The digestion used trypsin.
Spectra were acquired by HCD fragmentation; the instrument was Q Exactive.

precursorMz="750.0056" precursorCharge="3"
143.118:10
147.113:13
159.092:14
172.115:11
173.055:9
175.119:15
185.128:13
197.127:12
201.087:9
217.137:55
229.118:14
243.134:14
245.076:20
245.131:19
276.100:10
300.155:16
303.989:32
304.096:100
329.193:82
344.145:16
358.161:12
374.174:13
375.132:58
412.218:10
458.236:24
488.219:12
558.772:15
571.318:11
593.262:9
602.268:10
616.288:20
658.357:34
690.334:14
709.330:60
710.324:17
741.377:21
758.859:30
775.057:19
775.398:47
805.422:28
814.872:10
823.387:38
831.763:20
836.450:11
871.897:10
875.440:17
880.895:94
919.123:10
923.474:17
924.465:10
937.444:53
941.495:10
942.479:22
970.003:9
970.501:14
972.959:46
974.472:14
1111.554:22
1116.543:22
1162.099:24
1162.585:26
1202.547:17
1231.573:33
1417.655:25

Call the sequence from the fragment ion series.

For the precursor at m/z 750.0056 in charge state 3+, the neutral mass is 2246.995 Da.

y series | from C-terminus | start H2O + H+ (19.018):
y1 175.119: +156.101 = R
y3 329.193: +154.074 = possibly G + P (order not shown)
y4 458.236: +129.043 = E
y5 571.318: +113.082 = L/I
y6 658.357: +87.039 = S
y7 805.422: +147.065 = F
y8 942.479: +137.057 = H
y10 1116.543: +174.064 = maybe S + S
y11 1231.573: +115.030 = D
y12 1417.655: +186.082 = W
The gap from the last y ion to the whole peptide (MH+) is 830.35, which corresponds to an open gap

With a proton (1.007) as the starting point, the b ladder from the N-terminus reads:
b2 173.055: +172.048 = possibly D + G (order not shown)
b3 304.096: +131.041 = M
b4 375.132: +71.036 = A
b5 488.219: +113.087 = L/I

Joining the ladders at b 488.219 and y 1417.655: 343.14 = an open gap

Putting the steps together: (172.048 Da)MAL(343.14 Da)WD(174.064 Da)HFSLE(154.074 Da)R. This is not a full sequence. I and L are not distinguished.

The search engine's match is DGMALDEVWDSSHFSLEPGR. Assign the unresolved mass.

Gap 172.048 -> DG (172.048)
Gap 343.14 -> DEV (343.138)
Gap 174.064 -> SS (174.064)
Gap 154.074 -> PG (154.074)
Calculated mass 2246.990 Da; observed 2246.995 Da.

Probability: 0.99
Fragment annotation:
mz,ion
304.096,b3
880.895,y15(2+)
329.193,y3
709.330,y12(2+)
375.132,b4
937.444,y16(2+)
972.959,y17(2+)
823.387,y14(2+)
658.357,y6
1231.573,y11
758.859,y13(2+)
805.422,y7
1417.655,y12
458.236,y4
942.479,y8
1116.543,y10
245.076,int DE
616.288,y11(2+)
344.145,int DEV
300.155,int ALD
175.119,y1
558.772,y10(2+)
229.118,int LD
159.092,immonium W
243.134,int LE
185.128,int AL
358.161,int LDE
488.219,b5
571.318,y5
276.100,a3
814.872,y14-NH3(2+)
871.897,y15-H2O(2+)
924.465,y8-H2O
173.055,b2